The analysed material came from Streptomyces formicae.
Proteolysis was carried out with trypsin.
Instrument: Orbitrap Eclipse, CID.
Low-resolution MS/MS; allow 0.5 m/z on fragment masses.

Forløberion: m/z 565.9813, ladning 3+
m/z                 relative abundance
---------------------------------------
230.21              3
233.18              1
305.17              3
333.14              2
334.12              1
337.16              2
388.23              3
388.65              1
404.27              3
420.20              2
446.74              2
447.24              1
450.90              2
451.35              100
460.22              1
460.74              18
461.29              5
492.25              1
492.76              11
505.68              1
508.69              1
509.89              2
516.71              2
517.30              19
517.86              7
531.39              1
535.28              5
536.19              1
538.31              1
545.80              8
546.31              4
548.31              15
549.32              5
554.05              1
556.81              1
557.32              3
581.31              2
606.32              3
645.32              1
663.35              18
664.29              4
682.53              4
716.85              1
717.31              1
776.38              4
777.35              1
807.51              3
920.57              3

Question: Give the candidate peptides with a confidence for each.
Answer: [TMTpro]-LLM[Oxidation]ELLGADSSAR
Chance of being right: 99%
Lower-ranked matches: none

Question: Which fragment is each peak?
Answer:
b5++: 460.74
y5-H2O or b6++: 517.30
y5: 535.28
y5 iso1: 536.19
b7++: 545.80
b8++: 581.31
y6: 606.32
y7: 663.35
y7 iso1: 664.29
b10++: 682.53
y8: 776.38
y8 iso1: 777.35
b4: 807.51
b5: 920.57